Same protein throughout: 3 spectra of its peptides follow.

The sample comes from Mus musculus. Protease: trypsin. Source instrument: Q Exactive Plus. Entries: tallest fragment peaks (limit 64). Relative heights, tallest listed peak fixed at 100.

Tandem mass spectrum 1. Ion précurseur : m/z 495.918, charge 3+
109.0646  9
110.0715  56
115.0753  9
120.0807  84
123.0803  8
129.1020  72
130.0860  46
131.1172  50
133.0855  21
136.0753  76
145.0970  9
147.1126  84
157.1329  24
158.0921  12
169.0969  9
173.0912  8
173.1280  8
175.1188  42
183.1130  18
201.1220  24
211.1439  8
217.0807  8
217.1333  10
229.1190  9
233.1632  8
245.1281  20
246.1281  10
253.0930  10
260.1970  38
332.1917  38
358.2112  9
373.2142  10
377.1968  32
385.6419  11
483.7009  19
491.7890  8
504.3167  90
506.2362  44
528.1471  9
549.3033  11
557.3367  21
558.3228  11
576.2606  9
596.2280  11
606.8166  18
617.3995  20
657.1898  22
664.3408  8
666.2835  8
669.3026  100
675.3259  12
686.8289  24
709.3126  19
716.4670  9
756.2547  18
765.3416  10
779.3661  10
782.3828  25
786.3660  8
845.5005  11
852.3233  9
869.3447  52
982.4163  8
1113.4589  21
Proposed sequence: LC[Carbamidomethyl]N[Deamidated]DHEVLPFIK 0.99
Annotated peaks: 110.0715 [Imm-H], 120.0807 [Imm-F], 129.1020 [y1-H2O], 130.0860 [y1-NH3], 147.1126 [y1], 246.1281 [a2], 260.1970 [y2], 358.2112 [int. LPF], 385.6419 [b6^2], 491.7890 [y8^2], 504.3167 [y4], 528.1471 [int. C[Carbamidomethyl]N[Deamidated]DH], 549.3033 [y9^2], 606.8166 [y10^2], 617.3995 [y5], 686.8289 [y11^2], 716.4670 [y6], 852.3233 [b7-NH3], 869.3447 [b7]

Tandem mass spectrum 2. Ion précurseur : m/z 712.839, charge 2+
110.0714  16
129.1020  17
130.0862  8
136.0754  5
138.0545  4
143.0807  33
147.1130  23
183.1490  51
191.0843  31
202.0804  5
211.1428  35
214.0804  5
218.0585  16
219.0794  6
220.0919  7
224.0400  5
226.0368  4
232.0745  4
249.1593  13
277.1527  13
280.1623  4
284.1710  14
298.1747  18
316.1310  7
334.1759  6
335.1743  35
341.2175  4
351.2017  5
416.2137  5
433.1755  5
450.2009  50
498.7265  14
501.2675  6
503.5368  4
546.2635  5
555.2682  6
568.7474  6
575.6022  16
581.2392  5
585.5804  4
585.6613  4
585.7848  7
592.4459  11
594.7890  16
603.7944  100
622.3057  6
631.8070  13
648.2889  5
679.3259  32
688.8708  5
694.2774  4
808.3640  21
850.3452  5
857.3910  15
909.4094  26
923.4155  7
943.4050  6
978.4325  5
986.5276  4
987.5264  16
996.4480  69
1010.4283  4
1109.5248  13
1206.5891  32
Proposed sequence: SMPLSTEGGGSHHK 0.90
Annotated peaks: 110.0714 [Imm-H], 129.1020 [y1-H2O], 130.0862 [y1-NH3], 147.1130 [y1], 183.1490 [int. PL-CO], 191.0843 [a2], 202.0804 [int. GGS], 211.1428 [int. PL], 219.0794 [b2], 280.1623 [int. PLS-H2O], 284.1710 [y2], 298.1747 [int. PLS], 316.1310 [b3], 498.7265 [y10^2], 546.2635 [y11-H2O^2], 555.2682 [y11^2], 594.7890 [y12-H2O^2], 603.7944 [y12^2], 622.3057 [y6], 679.3259 [y7], 808.3640 [y8], 909.4094 [y9], 978.4325 [y10-H2O], 996.4480 [y10], 1109.5248 [y11], 1206.5891 [y12]

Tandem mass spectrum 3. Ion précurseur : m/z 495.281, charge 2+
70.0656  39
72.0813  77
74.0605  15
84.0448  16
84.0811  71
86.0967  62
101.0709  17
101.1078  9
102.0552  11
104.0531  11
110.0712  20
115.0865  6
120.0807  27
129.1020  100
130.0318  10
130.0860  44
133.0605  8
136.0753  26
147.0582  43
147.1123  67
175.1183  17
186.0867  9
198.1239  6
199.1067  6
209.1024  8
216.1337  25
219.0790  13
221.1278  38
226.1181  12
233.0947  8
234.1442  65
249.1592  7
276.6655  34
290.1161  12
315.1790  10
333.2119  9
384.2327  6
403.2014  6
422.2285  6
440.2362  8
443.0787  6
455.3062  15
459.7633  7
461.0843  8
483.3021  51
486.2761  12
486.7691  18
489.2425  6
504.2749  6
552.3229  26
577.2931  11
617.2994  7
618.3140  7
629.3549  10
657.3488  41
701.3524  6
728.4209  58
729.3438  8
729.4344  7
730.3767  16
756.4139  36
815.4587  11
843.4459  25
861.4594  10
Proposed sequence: RLNVC[Propionamide]VSK 0.90
Annotated peaks: 72.0813 [Imm-V], 84.0811 [Imm-K-NH3], 86.0967 [Imm-L/I], 101.1078 [Imm-K], 129.1020 [y1-H2O], 130.0860 [y1-NH3], 147.1123 [y1], 216.1337 [y2-H2O], 234.1442 [y2], 333.2119 [y3], 384.2327 [b3], 422.2285 [b7^2], 455.3062 [a4], 483.3021 [b4], 486.2761 [prec-H2O^2], 486.7691 [prec-NH3^2], 489.2425 [y4-H2O], 629.3549 [a5], 657.3488 [b5], 728.4209 [a6], 756.4139 [b6], 843.4459 [b7]

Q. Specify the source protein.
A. Heterogeneous nuclear ribonucleoprotein L-like (Hnrnpll, Q921F4).

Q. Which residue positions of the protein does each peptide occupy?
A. SMPLSTEGGGSHHK (107-120), RLNVCVSK (450-457), LCNDHEVLPFIK (522-533).

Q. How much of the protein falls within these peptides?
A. 34 of 591 residues; coverage 6%.